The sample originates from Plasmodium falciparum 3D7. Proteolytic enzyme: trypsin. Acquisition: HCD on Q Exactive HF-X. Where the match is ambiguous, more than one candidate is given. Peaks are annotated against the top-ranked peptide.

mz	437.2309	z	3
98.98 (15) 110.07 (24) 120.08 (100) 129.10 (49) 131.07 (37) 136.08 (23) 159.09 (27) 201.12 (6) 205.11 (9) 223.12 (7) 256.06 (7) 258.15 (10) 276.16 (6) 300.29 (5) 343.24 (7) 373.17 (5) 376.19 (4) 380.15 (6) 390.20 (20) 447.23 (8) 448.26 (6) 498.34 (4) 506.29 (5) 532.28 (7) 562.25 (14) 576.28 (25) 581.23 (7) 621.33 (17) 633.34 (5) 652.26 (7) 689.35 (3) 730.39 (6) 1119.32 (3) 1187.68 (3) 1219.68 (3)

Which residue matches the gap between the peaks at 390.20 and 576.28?
Measured gap 186.08 versus residue mass 186.08: a match to tryptophan (W).

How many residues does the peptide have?
Its length is 10 residues.

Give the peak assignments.
276.16 → y2 +EK
390.20 → y3 +N
576.28 → y4 +W
343.24 → b3 +KIT
506.29 → b4 +Y
621.33 → b5 +D
129.10 → y1-H2O
258.15 → y2-H2O
373.17 → y3-NH3
380.15 → int TYD
136.08 → Imm-Y
159.09 → Imm-W

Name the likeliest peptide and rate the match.
KITYDLWNEK
Assignment confidence: 0.99